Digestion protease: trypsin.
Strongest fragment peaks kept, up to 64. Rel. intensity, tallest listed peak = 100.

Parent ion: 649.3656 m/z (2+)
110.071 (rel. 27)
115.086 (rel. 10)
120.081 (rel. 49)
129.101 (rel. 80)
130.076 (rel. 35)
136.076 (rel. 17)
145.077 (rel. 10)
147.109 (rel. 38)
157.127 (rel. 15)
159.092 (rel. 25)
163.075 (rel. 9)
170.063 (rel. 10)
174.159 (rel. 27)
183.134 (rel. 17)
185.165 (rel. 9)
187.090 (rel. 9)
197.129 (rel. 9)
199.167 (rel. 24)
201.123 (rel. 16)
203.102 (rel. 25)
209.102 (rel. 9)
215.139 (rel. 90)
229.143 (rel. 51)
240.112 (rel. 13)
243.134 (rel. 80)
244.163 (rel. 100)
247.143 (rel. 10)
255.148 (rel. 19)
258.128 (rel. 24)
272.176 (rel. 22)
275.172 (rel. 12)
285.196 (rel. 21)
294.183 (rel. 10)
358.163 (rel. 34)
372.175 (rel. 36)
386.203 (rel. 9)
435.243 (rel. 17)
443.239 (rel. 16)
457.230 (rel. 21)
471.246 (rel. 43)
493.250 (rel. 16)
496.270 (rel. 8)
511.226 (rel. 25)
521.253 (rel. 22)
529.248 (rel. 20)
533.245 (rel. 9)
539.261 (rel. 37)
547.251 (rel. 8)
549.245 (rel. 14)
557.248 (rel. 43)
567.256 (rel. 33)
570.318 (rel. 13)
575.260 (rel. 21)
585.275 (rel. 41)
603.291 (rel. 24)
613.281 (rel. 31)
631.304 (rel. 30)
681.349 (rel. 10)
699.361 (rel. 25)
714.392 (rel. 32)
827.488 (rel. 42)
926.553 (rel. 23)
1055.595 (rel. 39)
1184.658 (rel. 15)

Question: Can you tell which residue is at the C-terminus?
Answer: Lysine [K].

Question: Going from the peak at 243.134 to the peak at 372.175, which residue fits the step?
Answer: A residue mass of 129.043, that of glutamate (E), matches the observed gap of 129.041.

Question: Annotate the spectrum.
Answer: y_2+ (244.163) | y_6+ (714.392) | y_7+ (827.488) | y_8+ (926.553) | y_9+ (1055.595) | y_10+ (1184.658) | b_2+ (243.134) | b_3+ (372.175) | b_4+ (471.246) | b_6+ (699.361) | y_1-H2O+ (129.101) | b_6-H2O+ (681.349) | a_2+ (215.139) | EEV internal (358.163) | EVID internal (457.230)

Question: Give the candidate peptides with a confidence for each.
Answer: LEEVIDEIIPK, probability 98%

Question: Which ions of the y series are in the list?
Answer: y2, y6, y7, y8, y9 and y10.

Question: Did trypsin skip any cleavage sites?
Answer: Missed cleavages: none.